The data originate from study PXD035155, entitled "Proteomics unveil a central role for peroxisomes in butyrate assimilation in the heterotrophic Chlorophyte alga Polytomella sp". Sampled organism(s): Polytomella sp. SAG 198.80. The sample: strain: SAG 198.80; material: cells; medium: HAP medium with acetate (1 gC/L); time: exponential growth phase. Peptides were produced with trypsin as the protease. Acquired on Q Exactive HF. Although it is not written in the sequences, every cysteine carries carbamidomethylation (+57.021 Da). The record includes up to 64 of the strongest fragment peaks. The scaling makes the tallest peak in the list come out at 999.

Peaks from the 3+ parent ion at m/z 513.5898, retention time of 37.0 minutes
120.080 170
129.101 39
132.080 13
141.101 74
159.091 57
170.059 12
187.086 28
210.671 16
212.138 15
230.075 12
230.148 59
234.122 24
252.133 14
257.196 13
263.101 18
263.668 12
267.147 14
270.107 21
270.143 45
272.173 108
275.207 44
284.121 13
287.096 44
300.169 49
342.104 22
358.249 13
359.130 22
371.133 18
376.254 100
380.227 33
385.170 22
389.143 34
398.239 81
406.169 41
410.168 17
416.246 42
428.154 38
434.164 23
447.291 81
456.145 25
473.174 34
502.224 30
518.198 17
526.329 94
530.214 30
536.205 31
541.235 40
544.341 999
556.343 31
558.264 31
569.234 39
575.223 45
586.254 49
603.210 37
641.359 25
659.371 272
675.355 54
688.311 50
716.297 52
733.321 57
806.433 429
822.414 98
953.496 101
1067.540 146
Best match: LWGDNFFDPATKK
Probability correct: 99%
Runners-up: none in contention
Modified residues: none | Elemental formula: C73H103N17O20 | Calculated monoisotopic mass: 1537.7565 Da | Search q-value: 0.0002 | Observed mass: 1537.748 Da | Stretches of unproven order: L1-W2, G3-D4
Fragment assignments: 120.080 immonium F; 129.101 y1-H2O; 159.091 immonium W; 212.138 internal TK-H2O; 230.075 internal DN; 230.148 internal TK; 252.133 internal PAT-H2O; 257.196 y2-H2O; 263.101 internal FD; 263.668 y5-H2O++; 270.143 internal PAT; 272.173 a2; 275.207 y2; 284.121 internal DPA; 287.096 internal GDN; 300.169 b2; 358.249 y3-H2O; 359.130 internal WGD; 376.254 y3; 385.170 internal DPAT; 398.239 internal PATK; 410.168 internal FFD; 434.164 internal GDNF; 447.291 y4; 473.174 internal WGDN; 526.329 y5-H2O; 544.341 y5; 558.264 a5; 569.234 b5-NH3; 586.254 b5; 641.359 y6-H2O; 659.371 y6; 688.311 b12-NH3++; 716.297 b6-NH3; 733.321 b6; 806.433 y7; 953.496 y8; 1067.540 y9